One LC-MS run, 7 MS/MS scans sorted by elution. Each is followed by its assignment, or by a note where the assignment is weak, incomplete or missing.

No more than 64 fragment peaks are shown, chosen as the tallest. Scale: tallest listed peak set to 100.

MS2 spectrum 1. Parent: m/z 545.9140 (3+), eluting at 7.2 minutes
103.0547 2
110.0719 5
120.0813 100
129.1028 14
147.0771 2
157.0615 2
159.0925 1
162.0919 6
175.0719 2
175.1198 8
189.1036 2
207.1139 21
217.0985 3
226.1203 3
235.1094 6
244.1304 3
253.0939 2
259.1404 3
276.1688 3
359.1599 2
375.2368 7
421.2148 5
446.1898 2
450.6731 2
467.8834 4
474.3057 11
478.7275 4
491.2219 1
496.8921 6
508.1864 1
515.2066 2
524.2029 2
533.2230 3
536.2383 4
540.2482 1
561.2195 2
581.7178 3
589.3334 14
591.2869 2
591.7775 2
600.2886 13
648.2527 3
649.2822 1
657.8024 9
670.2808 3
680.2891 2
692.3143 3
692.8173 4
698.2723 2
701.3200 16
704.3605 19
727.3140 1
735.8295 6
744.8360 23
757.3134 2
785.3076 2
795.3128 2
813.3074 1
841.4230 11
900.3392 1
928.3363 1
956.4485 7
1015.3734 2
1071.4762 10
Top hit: FSSDKDDHDDVVTR
Match confidence: 99%
Fragment annotation: imm(H) (110.07) | imm(F) (120.08) | internal SS-CO (147.08) | internal SS-H2O (157.06) | internal SS (175.07) | y1 (175.12) | a2 (207.11) | b2-H2O (217.10) | b2 (235.11) | internal DK (244.13) | internal DH (253.09) | y2-NH3 (259.14) | y2 (276.17) | internal DKD (359.16) | y3 (375.24) | y7²⁺ (421.21) | internal SDKD (446.19) | y12³⁺ (467.88) | y4 (474.31) | y8²⁺ (478.73) | y13³⁺ (496.89) | b9-H2O²⁺ (515.21) | b9²⁺ (524.20) | y9²⁺ (536.24) | b10²⁺ (581.72) | y5 (589.33) | y10-H2O²⁺ (591.29) | y10-NH3²⁺ (591.78) | y10²⁺ (600.29) | y11²⁺ (657.80) | b6 (680.29) | y12-H2O²⁺ (692.31) | y12-H2O²⁺ M+1 (692.82) | y12²⁺ (701.32) | y6 (704.36) | y13-H2O²⁺ (735.83) | y13²⁺ (744.84) | b7 (795.31) | y7 (841.42) | y8 (956.45) | y9 (1071.48)

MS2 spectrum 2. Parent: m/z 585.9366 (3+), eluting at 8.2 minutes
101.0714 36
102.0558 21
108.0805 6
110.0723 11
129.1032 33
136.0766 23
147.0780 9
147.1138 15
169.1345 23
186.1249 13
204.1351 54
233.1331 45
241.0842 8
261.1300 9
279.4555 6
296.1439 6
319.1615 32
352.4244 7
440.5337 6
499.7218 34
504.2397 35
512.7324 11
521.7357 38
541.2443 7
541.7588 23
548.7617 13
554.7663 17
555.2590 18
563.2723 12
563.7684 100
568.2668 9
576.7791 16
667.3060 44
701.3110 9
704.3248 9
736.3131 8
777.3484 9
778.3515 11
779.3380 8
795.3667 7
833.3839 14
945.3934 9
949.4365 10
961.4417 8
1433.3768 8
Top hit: M[Oxidation]LGKEEEQQYGQN[Deamidated]GK
Match confidence: 99%
Fragment annotation: imm(Q) (101.07) | imm(E) (102.06) | y1-H2O (129.10) | imm(Y) (136.08) | y1 (147.11) | y2-H2O (186.12) | y2 (204.14) | a2 (233.13) | b2 (261.13) | y3 (319.16) | y5 (504.24) | y6 (667.31) | b6 (704.32) | y7-NH3 (778.35) | y7 (795.37) | b7 (833.38) | b8 (961.44)

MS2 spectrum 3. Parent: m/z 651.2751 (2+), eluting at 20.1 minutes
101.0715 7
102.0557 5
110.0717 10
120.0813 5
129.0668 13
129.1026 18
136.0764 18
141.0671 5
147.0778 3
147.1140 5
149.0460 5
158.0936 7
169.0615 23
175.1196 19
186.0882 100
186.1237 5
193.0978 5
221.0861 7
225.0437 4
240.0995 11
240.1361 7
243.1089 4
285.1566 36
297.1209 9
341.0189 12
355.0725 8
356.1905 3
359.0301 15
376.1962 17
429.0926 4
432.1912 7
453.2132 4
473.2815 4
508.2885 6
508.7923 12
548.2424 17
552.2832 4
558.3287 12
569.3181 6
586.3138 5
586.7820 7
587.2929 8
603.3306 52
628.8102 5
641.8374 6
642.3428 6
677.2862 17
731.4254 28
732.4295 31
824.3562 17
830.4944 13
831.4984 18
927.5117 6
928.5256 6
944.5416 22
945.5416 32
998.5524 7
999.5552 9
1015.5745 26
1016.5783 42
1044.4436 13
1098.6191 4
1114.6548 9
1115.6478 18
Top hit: EQGYFEGN[Deamidated]NSR
Match confidence: 95%
Fragment annotation: imm(Q) (101.07) | a1 (102.06) | imm(F) (120.08) | imm(Y) (136.08) | y1-NH3 (158.09) | y1 (175.12) | b2-H2O (240.10) | b3-H2O (297.12) | y3 (376.20) | y5 (548.24) | y6 (677.29) | y7 (824.36) | y9 (1044.44)

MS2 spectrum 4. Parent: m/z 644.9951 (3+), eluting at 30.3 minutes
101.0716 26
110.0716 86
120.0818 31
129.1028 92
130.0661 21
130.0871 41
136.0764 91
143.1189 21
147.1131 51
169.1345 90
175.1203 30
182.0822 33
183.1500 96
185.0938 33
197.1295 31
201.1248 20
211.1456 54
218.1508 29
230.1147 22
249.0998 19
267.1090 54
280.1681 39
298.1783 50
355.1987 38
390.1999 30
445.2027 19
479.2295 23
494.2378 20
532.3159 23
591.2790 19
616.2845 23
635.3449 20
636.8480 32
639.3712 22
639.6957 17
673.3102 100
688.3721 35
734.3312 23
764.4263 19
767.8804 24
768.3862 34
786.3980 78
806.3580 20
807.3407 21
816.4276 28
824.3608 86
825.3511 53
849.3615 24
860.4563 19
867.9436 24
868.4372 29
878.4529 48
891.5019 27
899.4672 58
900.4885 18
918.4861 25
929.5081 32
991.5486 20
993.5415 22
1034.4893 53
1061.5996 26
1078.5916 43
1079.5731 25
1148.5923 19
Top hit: HELNTN[Deamidated]GGPIIIGHSMGGK
Match confidence: 90%
Fragment annotation: imm(H) (110.07) | y1-H2O (129.10) | y1-NH3 (130.09) | y1 (147.11) | b2-H2O (249.10) | b2 (267.11) | y5 (479.23) | b4 (494.24) | y6 (616.28) | y7 (673.31) | y8-H2O (768.39) | y8 (786.40) | b8-NH3 (807.34) | b8 (824.36) | y9 (899.47) | b10 (1034.49)

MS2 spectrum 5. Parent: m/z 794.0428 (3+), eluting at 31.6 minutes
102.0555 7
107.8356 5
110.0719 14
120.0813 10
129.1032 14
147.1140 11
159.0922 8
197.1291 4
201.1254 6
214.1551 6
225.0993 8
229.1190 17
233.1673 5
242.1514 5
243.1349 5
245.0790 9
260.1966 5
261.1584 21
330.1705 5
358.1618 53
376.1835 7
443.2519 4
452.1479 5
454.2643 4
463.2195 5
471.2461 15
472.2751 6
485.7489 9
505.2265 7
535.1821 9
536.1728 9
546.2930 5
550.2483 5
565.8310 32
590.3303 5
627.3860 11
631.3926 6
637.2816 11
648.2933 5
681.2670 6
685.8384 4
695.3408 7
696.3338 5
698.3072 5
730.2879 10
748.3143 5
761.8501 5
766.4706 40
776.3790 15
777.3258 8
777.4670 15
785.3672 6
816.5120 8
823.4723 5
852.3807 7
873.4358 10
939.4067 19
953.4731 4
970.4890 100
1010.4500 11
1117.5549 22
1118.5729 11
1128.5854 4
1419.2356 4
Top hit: QLIKDIEEGTNEASSQSSSN[Deamidated]NK
Match confidence: 85%
Other contenders: other, probability 15%
Fragment annotation: imm(E) (102.06) | y1-H2O (129.10) | y1 (147.11) | a2 (214.16) | b4-H2O²⁺ (233.17) | b2 (242.15) | y2 (261.16) | y3 (376.18) | y4 (463.22) | y5 (550.25) | y6 (637.28) | b12²⁺ (685.84) | y7-NH3 (748.31) | b7-NH3 (823.47) | y8 (852.38) | y9 (939.41) | y10 (1010.45)

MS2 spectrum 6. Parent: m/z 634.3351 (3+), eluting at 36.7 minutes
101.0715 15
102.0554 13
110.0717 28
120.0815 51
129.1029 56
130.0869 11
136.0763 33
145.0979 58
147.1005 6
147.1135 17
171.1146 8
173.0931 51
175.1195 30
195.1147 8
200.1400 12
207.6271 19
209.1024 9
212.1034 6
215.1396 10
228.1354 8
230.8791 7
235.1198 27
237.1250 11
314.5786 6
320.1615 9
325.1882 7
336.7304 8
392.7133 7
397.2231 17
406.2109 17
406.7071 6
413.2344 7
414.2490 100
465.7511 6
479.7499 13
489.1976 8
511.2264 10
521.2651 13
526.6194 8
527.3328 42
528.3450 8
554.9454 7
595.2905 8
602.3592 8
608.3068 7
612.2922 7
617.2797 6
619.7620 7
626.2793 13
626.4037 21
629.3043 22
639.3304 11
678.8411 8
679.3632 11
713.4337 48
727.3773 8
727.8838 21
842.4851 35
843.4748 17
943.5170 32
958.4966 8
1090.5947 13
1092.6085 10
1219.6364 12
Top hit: TAFKPHEFTESVLPAAR
Match confidence: 75%
Other contenders: other, probability 25%
Fragment annotation: imm(E) (102.06) | imm(H) (110.07) | imm(F) (120.08) | a2 (145.10) | b2 (173.09) | y1 (175.12) | y4²⁺ (207.63) | internal PH (235.12) | b3 (320.16) | y4-NH3 (397.22) | b7²⁺ (406.21) | y8-NH3²⁺ (413.23) | y4 (414.25) | b8²⁺ (479.75) | b9-H2O²⁺ (521.27) | y5 (527.33) | y6 (626.40) | b11-H2O²⁺ (629.30) | y7 (713.43) | y13²⁺ (727.38) | y8 (842.49) | y9 (943.52) | b8 (958.50) | y10 (1090.59) | y11 (1219.64)

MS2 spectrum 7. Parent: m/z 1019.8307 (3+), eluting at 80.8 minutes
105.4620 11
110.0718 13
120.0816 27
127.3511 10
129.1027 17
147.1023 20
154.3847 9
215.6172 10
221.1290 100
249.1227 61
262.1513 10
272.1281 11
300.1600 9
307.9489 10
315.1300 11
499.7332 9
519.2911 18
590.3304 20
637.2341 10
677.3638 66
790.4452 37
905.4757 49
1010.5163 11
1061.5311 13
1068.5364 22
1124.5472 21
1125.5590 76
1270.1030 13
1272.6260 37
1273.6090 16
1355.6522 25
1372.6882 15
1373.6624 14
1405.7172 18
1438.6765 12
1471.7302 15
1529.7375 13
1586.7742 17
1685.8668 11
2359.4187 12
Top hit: TFVGDLTMAHEGIVGGAEFGYDISAGSISR
Match confidence: 90%
Fragment annotation: imm(H) (110.07) | imm(F) (120.08) | a2 (221.13) | b2 (249.12) | y2 (262.15) | internal VGD (272.13) | internal GGAE (315.13) | y5 (519.29) | y6 (590.33) | y7 (677.36) | y8 (790.45) | y9 (905.48) | y21²⁺ (1061.53) | y10 (1068.54) | y11 (1125.56) | b25²⁺ (1270.10) | y12 (1272.63) | y27²⁺ (1355.65) | b14 (1471.73) | y15 (1529.74) | y16 (1586.77)

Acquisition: Sample: Saccharomyces cerevisiae. Digested with trypsin. Fragmentation | HCD.